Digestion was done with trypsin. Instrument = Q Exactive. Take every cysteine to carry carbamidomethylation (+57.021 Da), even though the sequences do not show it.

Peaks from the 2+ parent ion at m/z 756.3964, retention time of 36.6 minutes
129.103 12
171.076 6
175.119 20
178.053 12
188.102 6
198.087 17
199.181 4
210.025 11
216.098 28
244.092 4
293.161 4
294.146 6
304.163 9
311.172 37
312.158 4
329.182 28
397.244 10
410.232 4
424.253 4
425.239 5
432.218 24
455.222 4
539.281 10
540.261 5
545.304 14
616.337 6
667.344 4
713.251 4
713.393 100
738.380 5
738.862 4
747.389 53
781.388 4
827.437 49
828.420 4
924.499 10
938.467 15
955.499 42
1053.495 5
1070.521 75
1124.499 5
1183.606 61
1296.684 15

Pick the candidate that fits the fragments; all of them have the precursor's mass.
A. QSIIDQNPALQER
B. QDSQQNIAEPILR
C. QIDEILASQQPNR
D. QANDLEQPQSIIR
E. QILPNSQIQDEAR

Candidate A. b and y ions matched: 13 for A, 2 for B, 1 for C, 1 for D and 1 for E.

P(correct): 0.99
Ions assigned: {"y6": 713.39, "y9": 1070.52, "y10": 1183.61, "p-H2O++": 747.39, "y7": 827.44, "y8": 955.50, "b3-H2O": 311.17, "b3": 329.18, "b2": 216.10, "y3": 432.22, "y1": 175.12, "b2-H2O": 198.09, "y11": 1296.68, "y8-NH3": 938.47, "y4": 545.30, "b5-H2O": 539.28, "y2": 304.16, "y5": 616.34, "a2": 188.10, "b5-NH3": 540.26, "b4-NH3": 425.24, "y9-NH3": 1053.50, "b3-NH3": 312.16, "b6-H2O": 667.34, "b4-H2O": 424.25, "b7-H2O": 781.39, "int DQ": 244.09}